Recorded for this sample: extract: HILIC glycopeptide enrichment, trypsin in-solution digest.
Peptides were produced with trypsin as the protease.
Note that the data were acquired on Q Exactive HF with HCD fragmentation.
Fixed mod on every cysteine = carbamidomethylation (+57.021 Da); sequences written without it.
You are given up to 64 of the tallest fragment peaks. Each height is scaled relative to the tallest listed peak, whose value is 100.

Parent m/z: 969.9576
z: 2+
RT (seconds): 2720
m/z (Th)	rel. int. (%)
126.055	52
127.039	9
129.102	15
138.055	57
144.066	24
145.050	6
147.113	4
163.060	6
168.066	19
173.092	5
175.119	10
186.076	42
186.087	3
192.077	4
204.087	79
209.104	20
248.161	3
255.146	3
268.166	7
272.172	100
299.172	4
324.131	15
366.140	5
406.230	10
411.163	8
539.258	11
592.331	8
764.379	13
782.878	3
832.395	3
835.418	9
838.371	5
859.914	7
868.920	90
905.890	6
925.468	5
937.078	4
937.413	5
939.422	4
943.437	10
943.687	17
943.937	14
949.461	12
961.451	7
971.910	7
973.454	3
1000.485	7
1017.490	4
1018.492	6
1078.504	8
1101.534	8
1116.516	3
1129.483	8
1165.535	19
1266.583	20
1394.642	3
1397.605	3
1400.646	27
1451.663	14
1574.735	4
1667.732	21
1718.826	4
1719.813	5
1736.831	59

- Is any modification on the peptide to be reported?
  No, there is none to report.

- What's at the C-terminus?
  R = arginine.

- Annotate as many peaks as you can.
  y(1) = 175.12 | y(2) = 272.17 | y(7) = 832.40 | y(9) = 1000.49 | y(10) = 1101.53 | y(13) = 1400.65 | b(2) = 209.10 | b(3) = 324.13 | b(4) = 411.16 | b(5) = 539.26 | b(8) = 838.37 | b(9) = 939.42 | b(16) = 1667.73 | y(2)-NH3 = 255.15

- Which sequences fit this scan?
  AHDSKPSDTPAPNAYDPR (prob. 99%)

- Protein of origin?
  Uncharacterized protein (A0A8R2QXQ3), residues 568 to 585; the same sequence is also encoded elsewhere (other genes: 6).